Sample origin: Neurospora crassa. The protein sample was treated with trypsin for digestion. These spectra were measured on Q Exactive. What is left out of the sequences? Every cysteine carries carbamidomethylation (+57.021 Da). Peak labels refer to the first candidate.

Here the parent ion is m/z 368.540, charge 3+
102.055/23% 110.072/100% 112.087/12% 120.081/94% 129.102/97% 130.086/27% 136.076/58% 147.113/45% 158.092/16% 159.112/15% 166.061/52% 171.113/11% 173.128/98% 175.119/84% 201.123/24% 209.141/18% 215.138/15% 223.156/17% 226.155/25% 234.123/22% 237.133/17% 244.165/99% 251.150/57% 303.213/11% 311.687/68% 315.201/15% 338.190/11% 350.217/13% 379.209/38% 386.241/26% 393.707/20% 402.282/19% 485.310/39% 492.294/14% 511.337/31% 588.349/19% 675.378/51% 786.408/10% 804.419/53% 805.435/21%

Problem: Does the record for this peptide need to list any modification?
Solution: No, there is none to report.

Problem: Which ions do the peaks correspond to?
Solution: 102.055 = immonium E, 112.087 = immonium R-NH3, 158.092 = y(1)-NH3, 159.112 = a(2), 175.119 = y(1), 303.213 = y(2), 338.190 = y(6) 2+, 393.707 = y(7)-H2O 2+, 402.282 = y(3), 588.349 = y(5), 675.378 = y(6), 786.408 = y(7)-H2O, 804.419 = y(7)

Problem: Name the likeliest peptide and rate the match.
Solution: VSIESGEVKR (high)

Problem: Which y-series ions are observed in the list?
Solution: y1, y2, y3, y5, y6 and y7.

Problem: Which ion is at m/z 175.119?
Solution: The ion y(1) gives the peak at m/z 175.119; it corresponds to the last residue (R), charge 1+.

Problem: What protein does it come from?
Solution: ADF-H domain-containing protein (NCU08053, Q7SGN0), residues 97 to 106.